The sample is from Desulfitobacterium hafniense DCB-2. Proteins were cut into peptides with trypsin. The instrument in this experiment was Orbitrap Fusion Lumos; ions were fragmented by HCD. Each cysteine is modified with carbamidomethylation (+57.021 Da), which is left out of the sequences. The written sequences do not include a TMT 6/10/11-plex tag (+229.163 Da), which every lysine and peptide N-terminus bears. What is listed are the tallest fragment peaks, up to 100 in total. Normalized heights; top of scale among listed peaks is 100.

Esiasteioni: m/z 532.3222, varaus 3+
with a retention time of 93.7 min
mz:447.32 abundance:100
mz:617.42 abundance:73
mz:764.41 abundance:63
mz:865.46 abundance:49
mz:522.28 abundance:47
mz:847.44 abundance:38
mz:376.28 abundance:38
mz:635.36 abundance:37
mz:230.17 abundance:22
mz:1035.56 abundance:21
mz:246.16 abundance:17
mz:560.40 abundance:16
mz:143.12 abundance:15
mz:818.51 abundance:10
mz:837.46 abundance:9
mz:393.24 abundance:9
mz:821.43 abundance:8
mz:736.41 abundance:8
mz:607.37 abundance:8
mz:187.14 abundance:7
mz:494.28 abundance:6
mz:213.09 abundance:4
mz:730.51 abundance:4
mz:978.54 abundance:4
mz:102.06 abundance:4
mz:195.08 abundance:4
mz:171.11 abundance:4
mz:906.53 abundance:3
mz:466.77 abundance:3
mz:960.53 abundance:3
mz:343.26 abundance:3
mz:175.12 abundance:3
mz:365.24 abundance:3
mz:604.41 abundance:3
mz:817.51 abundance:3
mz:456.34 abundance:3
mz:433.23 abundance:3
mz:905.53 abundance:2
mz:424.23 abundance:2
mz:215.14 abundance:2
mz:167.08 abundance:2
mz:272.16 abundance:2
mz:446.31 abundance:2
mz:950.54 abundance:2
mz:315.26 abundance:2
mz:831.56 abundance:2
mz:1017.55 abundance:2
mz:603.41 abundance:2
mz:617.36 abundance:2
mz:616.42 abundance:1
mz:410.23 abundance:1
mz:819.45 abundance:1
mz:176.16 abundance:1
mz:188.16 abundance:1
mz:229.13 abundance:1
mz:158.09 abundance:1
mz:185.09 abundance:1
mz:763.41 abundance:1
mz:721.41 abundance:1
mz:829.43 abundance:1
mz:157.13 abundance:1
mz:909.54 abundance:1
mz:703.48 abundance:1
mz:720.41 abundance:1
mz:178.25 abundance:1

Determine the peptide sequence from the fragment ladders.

Taking the precursor at m/z 532.3222 with its charge of 3+, we get a neutral mass of 1593.945 Da.

The y series is read from the C-terminus and starts from water plus a proton (19.018):
y1 376.28: +357.26 = K(+229.16)
y2 447.32: +71.04 = A
y3 560.40: +113.08 = L/I
y4 617.42: +57.02 = G
y5 730.51: +113.09 = L/I
y6 831.56: +101.05 = T
Delta (MH+ - last y): 763.39 = a stretch of undetermined residues

The b ions, taken from the N-terminus, build up from a proton (1.007):
b1 393.24: +392.23 = Y with the terminal +229.16
b2 522.28: +129.04 = E
b3 635.36: +113.08 = L/I
b4 764.41: +129.05 = E
b5 865.46: +101.05 = T
b6 978.54: +113.08 = L/I
b7 1035.56: +57.02 = G
The last b ion falls 541.38 short of MH+ minus water, which corresponds to a stretch of undetermined residues

The peptide comes out as YEIETIGIAK, calculated mass 1593.938 Da. These steps cannot tell L from I.

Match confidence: 99%
Interpreted peaks:
- 376.28: y(1)
- 447.32: y(2)
- 560.40: y(3)
- 617.42: y(4)
- 730.51: y(5)
- 831.56: y(6)
- 393.24: b(1)
- 522.28: b(2)
- 635.36: b(3)
- 764.41: b(4)
- 865.46: b(5)
- 978.54: b(6)
- 1035.56: b(7)
- 617.36: b(3)-H2O
- 847.44: b(5)-H2O
- 960.53: b(6)-H2O
- 1017.55: b(7)-H2O
- 365.24: a(1)
- 494.28: a(2)
- 607.37: a(3)
- 736.41: a(4)
- 837.46: a(5)
- 950.54: a(6)
- 143.12: internal IG-CO
- 171.11: internal IG
- 187.14: internal TI-CO
- 215.14: internal TI
- 272.16: internal TIG
- 102.06: E immonium
- 230.17: cleaved tag